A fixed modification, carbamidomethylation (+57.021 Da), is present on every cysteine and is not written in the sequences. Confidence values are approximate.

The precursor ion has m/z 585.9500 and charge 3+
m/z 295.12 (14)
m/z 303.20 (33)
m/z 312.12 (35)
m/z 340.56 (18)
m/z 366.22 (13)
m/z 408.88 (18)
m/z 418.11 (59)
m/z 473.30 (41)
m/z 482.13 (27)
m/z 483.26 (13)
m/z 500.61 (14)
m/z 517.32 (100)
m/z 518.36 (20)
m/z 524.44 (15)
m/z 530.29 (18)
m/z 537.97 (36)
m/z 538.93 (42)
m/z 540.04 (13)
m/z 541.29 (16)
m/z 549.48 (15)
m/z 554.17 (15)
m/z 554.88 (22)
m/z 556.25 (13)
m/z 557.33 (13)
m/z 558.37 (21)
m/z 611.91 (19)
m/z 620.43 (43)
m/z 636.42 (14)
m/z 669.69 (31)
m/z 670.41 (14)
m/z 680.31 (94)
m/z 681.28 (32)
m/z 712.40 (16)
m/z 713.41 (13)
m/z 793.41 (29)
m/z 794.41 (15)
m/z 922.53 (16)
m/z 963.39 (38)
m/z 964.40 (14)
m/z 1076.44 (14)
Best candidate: KFMNN[Deamidated]PTEIYVDQR
Confidence: 55%
Not ruled out: KFMN[Deamidated]NPTEIYVDQR - 40%
Too few site-determining ions to place the modification firmly.
Protein: RNA helicase (TCDM_04204, V5B1V6)
Location: 237-250
Protein's organism: Trypanosoma cruzi
Identified fragments (top candidate): 303.20 [y2] | 418.11 [y3] | 517.32 [y4] | 680.31 [y5] | 793.41 [y6] | 922.53 [y7] | 636.42 [b5] | 963.39 [b8] | 482.13 [b8++] | 1076.44 [b9] | 538.93 [b9++] | 620.43 [b10++] | 669.69 [b11++] | 408.88 [b7-H2O++] | 473.30 [b8-H2O++] | 518.36 [y4 iso1] | 681.28 [y5 iso1] | 794.41 [y6 iso1] | 964.40 [b8 iso1]

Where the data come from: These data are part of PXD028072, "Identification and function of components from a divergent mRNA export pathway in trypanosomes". The biological material was derived from Trypanosoma cruzi Dm28c. Recorded for this sample: strain: Dm28c; treatment: pull-down bait TcSub2. Protease: trypsin. The peptides were measured on LTQ Orbitrap XL ETD. Fragment masses are of low resolution, good to about 0.5 m/z.